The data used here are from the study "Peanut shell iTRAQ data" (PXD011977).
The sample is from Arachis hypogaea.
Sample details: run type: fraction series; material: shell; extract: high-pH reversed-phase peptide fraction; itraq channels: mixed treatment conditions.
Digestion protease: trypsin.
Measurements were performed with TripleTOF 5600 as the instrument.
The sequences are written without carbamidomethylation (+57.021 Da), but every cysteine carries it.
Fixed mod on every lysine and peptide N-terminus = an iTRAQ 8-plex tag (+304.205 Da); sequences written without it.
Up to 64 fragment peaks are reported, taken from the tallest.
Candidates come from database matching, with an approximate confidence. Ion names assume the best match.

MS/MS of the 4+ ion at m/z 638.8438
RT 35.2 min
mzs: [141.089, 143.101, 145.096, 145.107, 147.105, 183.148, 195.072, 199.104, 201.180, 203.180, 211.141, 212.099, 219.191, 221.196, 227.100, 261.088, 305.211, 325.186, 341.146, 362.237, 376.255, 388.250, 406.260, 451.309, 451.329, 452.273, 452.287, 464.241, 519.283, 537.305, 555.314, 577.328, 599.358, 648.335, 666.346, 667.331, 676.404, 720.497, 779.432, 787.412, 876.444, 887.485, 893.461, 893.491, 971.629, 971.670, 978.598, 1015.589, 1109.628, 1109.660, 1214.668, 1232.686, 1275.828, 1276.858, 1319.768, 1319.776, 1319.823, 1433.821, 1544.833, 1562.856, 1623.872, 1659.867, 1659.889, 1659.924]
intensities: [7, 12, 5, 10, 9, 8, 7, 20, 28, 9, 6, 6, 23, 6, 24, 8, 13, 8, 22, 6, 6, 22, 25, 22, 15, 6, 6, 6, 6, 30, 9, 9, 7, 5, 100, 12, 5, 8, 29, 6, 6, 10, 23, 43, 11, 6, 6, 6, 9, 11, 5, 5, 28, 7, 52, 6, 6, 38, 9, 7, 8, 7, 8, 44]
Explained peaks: 720.497 (y3 +LRK) | 978.598 (y5 +EE) | 1109.628 (y6 +M) | 555.314 (y6++) | 1319.768 (y8 +PI) | 1433.821 (y9 +N) | 1562.856 (y10 +E) | 1659.889 (y11 +P) | 887.485 (y12++ +N) | 406.260 (b1 +T) | 537.305 (b2 +M) | 666.346 (b3 +E) | 779.432 (b4 +I) | 893.461 (b5 +N) | 1544.833 (y10-H2O) | 519.283 (b2-H2O) | 648.335 (b3-H2O) | 876.444 (b5-NH3) | 325.186 (internal INP) | 341.146 (internal NPE) | 305.211 (cleaved tag)
Peptide: TMEINPENPIMEELRK
Confidence in the match: 99%
Could also be: none
Monoisotopic mass: 2551.3600 Da; Mass error: -5.4 ppm; Share of listed intensity explained: 45%; Observed mass: 2551.346 Da